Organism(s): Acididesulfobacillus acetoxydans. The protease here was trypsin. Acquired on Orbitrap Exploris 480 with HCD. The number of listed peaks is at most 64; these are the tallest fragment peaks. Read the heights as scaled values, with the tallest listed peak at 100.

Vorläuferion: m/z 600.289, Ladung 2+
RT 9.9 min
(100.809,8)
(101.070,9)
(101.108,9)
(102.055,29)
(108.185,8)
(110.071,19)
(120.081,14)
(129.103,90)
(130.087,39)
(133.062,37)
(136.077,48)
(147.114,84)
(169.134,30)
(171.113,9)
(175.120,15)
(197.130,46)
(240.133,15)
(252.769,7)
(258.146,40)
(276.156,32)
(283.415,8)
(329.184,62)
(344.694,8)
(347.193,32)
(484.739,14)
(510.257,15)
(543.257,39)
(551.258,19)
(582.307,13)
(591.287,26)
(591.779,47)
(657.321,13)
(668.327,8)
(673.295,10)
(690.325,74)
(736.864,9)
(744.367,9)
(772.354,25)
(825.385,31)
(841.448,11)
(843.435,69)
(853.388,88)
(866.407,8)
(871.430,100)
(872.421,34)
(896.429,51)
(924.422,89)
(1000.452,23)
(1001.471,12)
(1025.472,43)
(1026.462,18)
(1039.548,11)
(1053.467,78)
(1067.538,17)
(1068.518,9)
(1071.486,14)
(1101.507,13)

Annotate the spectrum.
101.070 imm Q, 101.108 imm K, 102.055 imm E, 120.081 imm F, 129.103 y1-H2O, 130.087 y1-NH3, 136.077 imm Y, 147.114 y1, 258.146 y2-H2O, 276.156 y2, 329.184 y3-H2O, 347.193 y3, 510.257 y4, 543.257 b4, 591.287 prec-H2O++, 591.779 prec-NH3++, 657.321 y5, 673.295 b5-NH3, 690.325 b5, 853.388 b6, 896.429 y7-H2O, 924.422 b7, 1025.472 y8-H2O, 1053.467 b8

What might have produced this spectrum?
REQEFYAEK (confidence 0.99)